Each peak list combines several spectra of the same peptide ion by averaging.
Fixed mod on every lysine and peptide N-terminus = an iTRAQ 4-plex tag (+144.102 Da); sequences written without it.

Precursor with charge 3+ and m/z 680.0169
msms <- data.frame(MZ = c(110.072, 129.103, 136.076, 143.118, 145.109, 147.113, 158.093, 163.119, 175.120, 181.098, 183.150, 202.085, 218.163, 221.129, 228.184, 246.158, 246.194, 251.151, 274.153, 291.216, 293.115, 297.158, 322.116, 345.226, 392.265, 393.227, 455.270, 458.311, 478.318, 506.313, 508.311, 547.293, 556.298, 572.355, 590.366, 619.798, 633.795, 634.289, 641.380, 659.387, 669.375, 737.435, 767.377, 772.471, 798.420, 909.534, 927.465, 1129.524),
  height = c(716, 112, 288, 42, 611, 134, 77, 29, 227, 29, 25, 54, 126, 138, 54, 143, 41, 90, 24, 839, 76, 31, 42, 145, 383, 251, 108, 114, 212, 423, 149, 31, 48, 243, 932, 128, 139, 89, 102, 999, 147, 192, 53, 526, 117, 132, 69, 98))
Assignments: imm(H) 110.072, imm(Y) 136.076, whole tag 145.109, y1-NH3 158.093, y1 175.120, internal-SN 202.085, a1 218.163, b1 246.158, internal-HL 251.151, internal-YE 293.115, y3 345.226, b2 393.227, y8 2+ 455.270, y4 458.311, a3 478.318, b3 506.313, y10-H2O 2+ 547.293, y10 2+ 556.298, y5 572.355, b9 2+ 633.795, b9 2+ isotope 634.289, y6-H2O 641.380, y6 659.387, b4 669.375, y7 772.471, b5 798.420, y8 909.534, b6 927.465, b8 1129.524
ID: TFIYEESDHLSNIGLR, probability 99%
Calculated mass: 2037.0289 Da | Intensity explained: 65% | Residues the ladder does not order: S7-D8, G14-L15

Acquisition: Organism of origin: Plasmodium falciparum. Ion dissociation was performed by HCD.